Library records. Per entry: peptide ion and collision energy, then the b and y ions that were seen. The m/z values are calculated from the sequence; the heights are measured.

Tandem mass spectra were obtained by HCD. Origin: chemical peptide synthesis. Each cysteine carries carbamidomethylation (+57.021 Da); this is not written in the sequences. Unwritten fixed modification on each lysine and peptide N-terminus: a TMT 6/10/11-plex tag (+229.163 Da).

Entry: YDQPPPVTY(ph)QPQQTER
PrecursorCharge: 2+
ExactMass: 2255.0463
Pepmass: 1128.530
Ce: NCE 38
Mz: [175.119, 304.162, 393.234, 405.209, 508.260, 533.268, 636.319, 661.326, 713.822, 733.372, 758.379, 762.348, 810.875, 830.425, 886.438, 1026.546, 1127.593, 1129.467, 1230.515, 1329.583, 1426.636, 1498.682, 1523.689, 1620.742]
rel: [11, 3, 15, 5, 100, 6, 55, 1, 2, 16, 14, 7, 3, 2, 3, 3, 1, 2, 3, 2, 9, 1, 12, 11]
label: ["y1", "y2", "b1", "y3", "b2", "y4", "b3", "y5", "y11^2+", "b4", "y6", "y12^2+", "y13^2+", "b5", "y7", "b7", "b8", "y8", "y9", "y10", "y11", "b10", "y12", "y13"]

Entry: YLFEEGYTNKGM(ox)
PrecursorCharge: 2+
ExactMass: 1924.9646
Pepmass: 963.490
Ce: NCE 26
Mz: [393.234, 506.318, 580.333, 653.386, 694.376, 782.429, 795.423, 852.456, 880.967, 911.471, 958.487, 968.493, 1015.508, 1131.556, 1144.551, 1232.604, 1273.593, 1346.647, 1420.662, 1533.746, 1703.905]
rel: [54, 62, 10, 38, 14, 53, 26, 100, 75, 77, 13, 20, 54, 28, 30, 13, 29, 10, 34, 31, 7]
label: ["b1", "b2", "y3", "b3", "y4", "b4", "y5", "b10^2+", "b11^2+", "b5", "y6", "b6", "y7", "b7", "y8", "b8", "y9", "b9", "y10", "y11", "b10"]

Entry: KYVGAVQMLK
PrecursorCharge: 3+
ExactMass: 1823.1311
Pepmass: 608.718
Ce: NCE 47
Mz: [294.218, 375.749, 376.276, 425.284, 453.794, 489.313, 489.360, 538.847, 587.428, 602.876, 620.400, 748.459, 750.491, 847.527, 849.560, 906.581, 918.564, 975.586, 977.618, 1076.687]
rel: [38, 51, 87, 45, 100, 40, 28, 23, 38, 17, 27, 15, 19, 4, 8, 20, 3, 5, 22, 5]
label: ["b1^2+", "b2^2+", "y1", "b3^2+", "b4^2+", "b5^2+", "y2", "b6^2+", "b1", "b7^2+", "y3", "y4", "b2", "y5", "b3", "b4", "y6", "y7", "b5", "b6"]

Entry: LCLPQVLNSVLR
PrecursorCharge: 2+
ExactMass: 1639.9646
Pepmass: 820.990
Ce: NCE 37
Mz: [175.119, 288.203, 343.254, 387.271, 474.303, 503.285, 513.309, 616.369, 701.430, 713.422, 800.499, 841.480, 928.557, 940.549, 1025.610, 1053.633, 1138.694, 1167.676, 1254.708, 1298.725, 1353.776, 1466.860]
rel: [38, 6, 45, 3, 7, 85, 3, 62, 10, 2, 9, 33, 6, 26, 100, 12, 20, 5, 5, 45, 4, 8]
label: ["y1", "y2", "b1", "y3", "y4", "b2", "y9^2+", "b3", "y6", "b4", "y7", "b5", "y8", "b6", "y9", "b7", "y10", "b8", "b9", "y11", "b10", "b11"]

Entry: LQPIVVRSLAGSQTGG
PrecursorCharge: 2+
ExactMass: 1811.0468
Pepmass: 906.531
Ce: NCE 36
Mz: [133.061, 234.108, 343.254, 362.167, 471.313, 561.863, 568.366, 618.406, 653.924, 681.450, 682.435, 725.951, 780.518, 789.980, 840.504, 869.015, 879.586, 933.475, 1032.543, 1131.612, 1244.696, 1341.749, 1469.807]
rel: [5, 7, 100, 3, 99, 3, 5, 4, 5, 19, 5, 5, 20, 19, 12, 12, 8, 8, 8, 12, 6, 91, 25]
label: ["y2", "y3", "b1", "y4", "b2", "b8^2+", "b3", "b9^2+", "b10^2+", "b4", "b11^2+", "b12^2+", "b5", "b13^2+", "b14^2+", "b15^2+", "b6", "y10", "y11", "y12", "y13", "y14", "y15"]

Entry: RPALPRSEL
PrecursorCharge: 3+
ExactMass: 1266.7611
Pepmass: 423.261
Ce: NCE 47
Mz: [132.102, 193.639, 261.145, 277.684, 334.226, 348.177, 382.753, 386.271, 483.324, 504.278, 554.361, 601.330, 667.445, 714.414, 764.498, 785.452, 882.504]
rel: [60, 54, 3, 81, 100, 2, 34, 31, 13, 12, 21, 94, 14, 11, 7, 12, 19]
label: ["y1", "b1^2+", "y2", "b3^2+", "b4^2+", "y3", "b5^2+", "b1", "b2", "y4", "b3", "y5", "b4", "y6", "b5", "y7", "y8"]

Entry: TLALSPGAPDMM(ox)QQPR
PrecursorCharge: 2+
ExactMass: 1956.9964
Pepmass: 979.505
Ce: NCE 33
Mz: [175.119, 272.172, 331.218, 400.230, 444.302, 515.339, 528.289, 622.282, 628.423, 715.455, 806.365, 869.529, 940.567, 1018.444, 1152.646, 1243.556, 1330.588, 1443.672, 1514.709]
rel: [5, 12, 42, 5, 45, 99, 3, 3, 78, 100, 18, 9, 32, 8, 15, 23, 12, 4, 3]
label: ["y1", "y2", "b1", "y3", "b2", "b3", "y4", "y11^2+", "b4", "b5", "y6", "b7", "b8", "y8", "b10", "y11", "y12", "y13", "y14"]

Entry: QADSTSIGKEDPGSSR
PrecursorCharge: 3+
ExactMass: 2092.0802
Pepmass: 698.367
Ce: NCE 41
Mz: [175.119, 262.151, 358.229, 429.266, 503.257, 544.293, 618.284, 631.325, 673.888, 732.373, 738.409, 775.405, 795.922, 819.405, 868.437, 932.489, 959.992]
rel: [7, 2, 8, 4, 100, 14, 1, 3, 3, 3, 5, 3, 30, 5, 2, 2, 1]
label: ["y1", "y2", "b1", "b2", "y5", "b3", "y6", "b4", "b9^2+", "b5", "b10^2+", "y13^2+", "b11^2+", "b6", "y15^2+", "b7", "b15^2+"]

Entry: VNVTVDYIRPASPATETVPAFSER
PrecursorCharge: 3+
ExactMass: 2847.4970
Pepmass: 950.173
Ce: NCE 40
Mz: [175.119, 304.162, 329.239, 391.194, 443.282, 538.262, 542.350, 609.299, 643.398, 645.374, 706.352, 742.466, 772.935, 805.420, 856.980, 857.493, 906.468, 907.504, 972.025, 996.513, 1020.556, 1022.549, 1035.510, 1072.083, 1133.640, 1136.558, 1154.084, 1207.595, 1229.663, 1260.640, 1304.648, 1337.700, 1391.680, 1462.717, 1559.770]
rel: [71, 8, 46, 8, 59, 8, 34, 6, 37, 7, 57, 11, 12, 14, 8, 100, 25, 14, 12, 37, 26, 13, 9, 4, 11, 12, 4, 10, 2, 12, 36, 3, 10, 6, 47]
label: ["y1", "y2", "b1", "y3", "b2", "y4", "b3", "y5", "b4", "b9^2+", "y6", "b5", "b12^2+", "y7", "b14^2+", "b6", "y8", "b15^2+", "b16^2+", "y18^2+", "b7", "b17^2+", "y9", "b18^2+", "b8", "y10", "y21^2+", "y11", "b21^2+", "y23^2+", "y12", "b23^2+", "y13", "y14", "y15"]

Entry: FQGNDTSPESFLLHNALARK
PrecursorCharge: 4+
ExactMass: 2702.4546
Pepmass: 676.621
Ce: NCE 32
Mz: [376.276, 377.239, 451.293, 471.296, 500.307, 505.297, 519.822, 562.319, 575.672, 576.364, 604.682, 632.906, 706.440, 749.956, 791.389, 814.478, 863.004, 892.436, 906.520, 957.044, 979.468, 1038.637]
rel: [15, 9, 9, 2, 9, 13, 34, 4, 72, 66, 15, 34, 30, 57, 28, 26, 100, 13, 19, 4, 36, 4]
label: ["y1", "b1", "y6^2+", "y10^3+", "y11^3+", "b2", "y7^2+", "b3", "y13^3+", "y8^2+", "y14^3+", "y9^2+", "y10^2+", "y11^2+", "b5", "y12^2+", "y13^2+", "b6", "y14^2+", "y15^2+", "b7", "y7"]